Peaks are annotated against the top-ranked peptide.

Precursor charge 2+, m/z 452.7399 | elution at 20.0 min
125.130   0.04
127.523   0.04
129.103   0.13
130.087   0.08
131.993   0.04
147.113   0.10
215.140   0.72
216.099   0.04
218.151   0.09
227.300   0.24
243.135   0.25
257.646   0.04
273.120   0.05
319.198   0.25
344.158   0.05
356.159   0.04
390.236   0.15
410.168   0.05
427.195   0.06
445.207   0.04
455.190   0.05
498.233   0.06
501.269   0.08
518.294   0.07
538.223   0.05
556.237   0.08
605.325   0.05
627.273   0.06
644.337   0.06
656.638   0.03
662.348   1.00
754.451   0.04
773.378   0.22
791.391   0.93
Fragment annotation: 147.113: y1; 218.151: y2; 319.198: y3; 390.236: y4; 518.294: y5; 605.325: y6; 662.348: y7; 791.391: y8; 243.135: b2; 129.103: y1-H2O; 130.087: y1-NH3; 501.269: y5-NH3; 644.337: y7-H2O; 773.378: y8-H2O; 215.140: a2; 216.099: SQ internal; 273.120: GSQ internal; 344.158: GSQA internal
Candidate: IEGSQATAK
Match confidence: 0.99
Alternatives: none in contention
Modified residues: none
Chemical formula: C37H65N11O15
Theoretical neutral mass: 903.4662 Da
Mass error: -1.0 ppm
Explained intensity: 82%
Cleavages seen: 8 of 8
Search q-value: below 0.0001

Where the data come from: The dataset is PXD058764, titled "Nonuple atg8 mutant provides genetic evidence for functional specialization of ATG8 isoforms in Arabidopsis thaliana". Species of origin: Arabidopsis thaliana. Experimental condition: strain: Col-0; material: seedlings, 7-day-old; extract: streptavidin pull-down of biotinylated proteins, on-bead trypsin digest. Proteolytic enzyme: trypsin. The fragmentation method was HCD, and the measurements were made on Orbitrap Exploris 480.